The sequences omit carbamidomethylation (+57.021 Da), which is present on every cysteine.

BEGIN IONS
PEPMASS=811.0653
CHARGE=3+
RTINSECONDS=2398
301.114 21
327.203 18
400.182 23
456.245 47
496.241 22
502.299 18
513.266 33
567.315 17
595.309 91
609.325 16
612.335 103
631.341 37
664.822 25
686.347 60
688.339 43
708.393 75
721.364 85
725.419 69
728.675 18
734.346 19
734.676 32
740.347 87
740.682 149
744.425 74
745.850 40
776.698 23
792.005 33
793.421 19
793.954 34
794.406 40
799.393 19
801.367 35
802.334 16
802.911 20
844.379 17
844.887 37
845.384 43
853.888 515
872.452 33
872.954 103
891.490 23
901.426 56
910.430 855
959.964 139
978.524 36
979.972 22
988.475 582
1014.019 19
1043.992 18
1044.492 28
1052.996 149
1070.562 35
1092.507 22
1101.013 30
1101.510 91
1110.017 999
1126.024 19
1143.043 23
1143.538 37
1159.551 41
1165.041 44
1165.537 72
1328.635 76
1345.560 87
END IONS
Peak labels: 502.299 [y4] | 631.341 [y5] | 744.425 [y6] | 891.490 [y7] | 978.524 [y8] | 688.339 [y11²⁺] | 745.850 [y12²⁺] | 853.888 [y14²⁺] | 910.430 [y15²⁺] | 959.964 [y16²⁺] | 988.475 [y17²⁺] | 1052.996 [y18²⁺] | 1110.017 [y19²⁺] | 740.347 [y19³⁺] | 1159.551 [y20²⁺] | 327.203 [b3] | 456.245 [b4] | 513.266 [b5] | 612.335 [b6] | 725.419 [b7] | 844.379 [b15²⁺] | 1143.043 [b20²⁺] | 801.367 [y13-H2O²⁺] | 844.887 [y14-H2O²⁺] | 901.426 [y15-H2O²⁺] | 1043.992 [y18-H2O²⁺] | 1044.492 [y18-NH3²⁺] | 1101.013 [y19-H2O²⁺] | 1101.510 [y19-NH3²⁺] | 496.241 [b5-NH3] | 595.309 [b6-NH3] | 708.393 [b7-NH3] | 301.114 [int. NEG] | 400.182 [int. VNEG] | 740.682 [y19³⁺+i] | 845.384 [y14-H2O²⁺+i] | 1143.538 [b20²⁺+i]
Shortlist:
* LVNEGVISEDEMHSFIEQVQK - very strong, 99%
PTMs: none | Bond coverage: 15 of 20 | Precursor neutral mass: 2430.174 Da | Order taken from the database: S8-E9, E11-H13, Q18-Q20

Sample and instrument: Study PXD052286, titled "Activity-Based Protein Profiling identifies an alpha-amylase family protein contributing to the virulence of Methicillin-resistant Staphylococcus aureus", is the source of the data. Species sampled: Staphylococcus aureus. Sample details: strain: USA300 JE2; material: cells; medium: tryptic soy agar with 100 mM MgCl2; time: 24 h growth; extract: streptavidin enrichment of probe-labelled proteins. Proteolysis: trypsin. The fragmentation method was CID, and the measurements were made on LTQ Orbitrap.